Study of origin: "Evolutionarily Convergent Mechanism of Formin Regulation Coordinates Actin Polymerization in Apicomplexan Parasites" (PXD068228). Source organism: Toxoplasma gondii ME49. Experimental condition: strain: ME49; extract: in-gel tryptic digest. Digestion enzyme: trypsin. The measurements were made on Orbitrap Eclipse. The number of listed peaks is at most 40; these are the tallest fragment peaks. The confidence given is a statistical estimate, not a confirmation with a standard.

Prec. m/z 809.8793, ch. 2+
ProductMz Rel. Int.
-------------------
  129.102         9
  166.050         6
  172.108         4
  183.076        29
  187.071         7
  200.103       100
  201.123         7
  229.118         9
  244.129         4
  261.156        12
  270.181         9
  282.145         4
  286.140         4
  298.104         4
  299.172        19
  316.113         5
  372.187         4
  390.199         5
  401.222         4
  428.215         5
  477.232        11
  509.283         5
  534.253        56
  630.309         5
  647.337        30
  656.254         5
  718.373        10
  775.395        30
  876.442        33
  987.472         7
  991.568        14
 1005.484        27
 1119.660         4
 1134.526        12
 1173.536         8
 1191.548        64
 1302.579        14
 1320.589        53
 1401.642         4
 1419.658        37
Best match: AQVEGEETGAIGSENK
Certainty: 99%
Lower-ranked matches: none in contention
Mods: none
Chemical formula: C65H107N19O29
Calculated monoisotopic mass: 1617.7482 Da
Share of listed intensity explained: 93%
Bonds covered: 13 of 15
Neutral mass: 1617.744 Da
Stretches of unproven order: A1-Q2, N15-K16
Peaks accounted for: 129.10 [y1-H2O], 172.11 [a2], 183.08 [b2-NH3], 187.07 [int. EG], 200.10 [b2], 201.12 [int. VE-CO], 229.12 [int. VE], 244.13 [y2-NH3], 261.16 [y2], 282.15 [b3-NH3], 286.14 [int. VEG], 298.10 [int. EGE-H2O], 299.17 [b3], 316.11 [int. EGE], 372.19 [y3-H2O], 390.20 [y3], 428.22 [b4], 477.23 [y4], 534.25 [y5], 630.31 [y6-NH3], 647.34 [y6], 718.37 [y7], 775.40 [y8], 876.44 [y9], 987.47 [y10-H2O], 1005.48 [y10], 1134.53 [y11], 1173.54 [y12-H2O], 1191.55 [y12], 1302.58 [y13-H2O], 1320.59 [y13], 1401.64 [y14-H2O], 1419.66 [y14]